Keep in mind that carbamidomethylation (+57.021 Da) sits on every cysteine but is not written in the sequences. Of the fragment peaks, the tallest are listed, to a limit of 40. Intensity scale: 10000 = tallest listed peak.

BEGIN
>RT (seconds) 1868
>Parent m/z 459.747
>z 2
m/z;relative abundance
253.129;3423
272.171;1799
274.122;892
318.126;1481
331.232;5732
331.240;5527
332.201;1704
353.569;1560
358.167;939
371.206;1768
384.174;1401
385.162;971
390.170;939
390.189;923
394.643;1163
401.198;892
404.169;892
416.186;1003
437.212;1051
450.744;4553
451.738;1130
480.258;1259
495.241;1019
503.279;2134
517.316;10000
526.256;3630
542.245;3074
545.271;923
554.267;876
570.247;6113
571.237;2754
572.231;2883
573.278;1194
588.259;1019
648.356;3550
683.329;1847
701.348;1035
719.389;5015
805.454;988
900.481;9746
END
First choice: QAAMWLAK (99%)
Mods: none
Intensity explained: 51%
Bonds covered: 5 of 7
Protein match: Chromosomal replication initiator protein DnaA (dnaA, B8GWW5)
Residues: 431-438
Observed mass: 917.479 Da
Residues the ladder does not order: Q1-A2, A7-K8
Assignments: 253.129 (b3-H2O); 274.122 (AAM internal); 318.126 (MW internal); 331.232 (y3); 371.206 (WLA internal); 384.174 (b4-H2O); 450.744 (precursor-H2O 2+); 517.316 (y4); 570.247 (b5-H2O); 571.237 (b5-NH3); 588.259 (b5); 648.356 (y5); 683.329 (b6-H2O); 701.348 (b6); 719.389 (y6)

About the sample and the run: Sampled organism(s): Caulobacter vibrioides NA1000. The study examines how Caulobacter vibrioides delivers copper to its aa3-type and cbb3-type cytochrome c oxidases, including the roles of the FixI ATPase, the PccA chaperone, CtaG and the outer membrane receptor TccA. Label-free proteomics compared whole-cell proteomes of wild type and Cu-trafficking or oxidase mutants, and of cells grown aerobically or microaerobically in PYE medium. Experimental condition: strain: NA1000; material: whole cells. Enzyme used for proteolysis: trypsin. Instrument | timsTOF Pro.